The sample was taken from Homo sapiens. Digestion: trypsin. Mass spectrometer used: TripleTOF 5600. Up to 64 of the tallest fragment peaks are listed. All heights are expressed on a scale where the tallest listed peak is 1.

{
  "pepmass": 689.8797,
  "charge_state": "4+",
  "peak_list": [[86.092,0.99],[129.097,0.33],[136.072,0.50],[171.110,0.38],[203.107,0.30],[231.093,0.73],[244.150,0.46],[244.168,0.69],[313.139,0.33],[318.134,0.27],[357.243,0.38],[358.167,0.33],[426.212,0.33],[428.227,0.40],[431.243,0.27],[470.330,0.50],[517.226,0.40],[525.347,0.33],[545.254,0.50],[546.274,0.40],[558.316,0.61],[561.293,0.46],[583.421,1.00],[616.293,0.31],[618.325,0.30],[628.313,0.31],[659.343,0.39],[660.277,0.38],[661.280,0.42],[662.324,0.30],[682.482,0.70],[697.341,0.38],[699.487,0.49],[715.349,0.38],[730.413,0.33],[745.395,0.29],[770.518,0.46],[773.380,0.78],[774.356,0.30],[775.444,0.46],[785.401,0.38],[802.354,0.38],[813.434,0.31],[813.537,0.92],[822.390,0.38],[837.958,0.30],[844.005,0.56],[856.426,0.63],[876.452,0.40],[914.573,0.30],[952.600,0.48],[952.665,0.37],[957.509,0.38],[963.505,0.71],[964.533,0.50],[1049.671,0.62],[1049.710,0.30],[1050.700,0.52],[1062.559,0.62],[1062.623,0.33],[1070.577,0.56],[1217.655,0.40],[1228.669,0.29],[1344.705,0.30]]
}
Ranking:
1. VAESTQVLELPFKGDDITMVLILPK 0.90
Modified residues: none | Theoretical neutral mass: 2755.5082 Da | Backbone bonds with an ion: 11 of 24 | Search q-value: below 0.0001 | From protein: Antithrombin-III (SERPINC1, P41361) | Protein positions: 296-320 | Taxon: Bos taurus
Fragment annotation: 244.17 (y(2)), 357.24 (y(3)), 470.33 (y(4)), 583.42 (y(5)), 682.48 (y(6)), 813.54 (y(7)), 914.57 (y(8)), 171.11 (b(2)), 616.29 (b(6)), 715.35 (b(7)), 1070.58 (b(10)), 1062.62 (y(19)-NH3(2+)), 697.34 (b(7)-H2O), 856.43 (b(16)-H2O(2+)), 963.51 (b(18)-H2O(2+))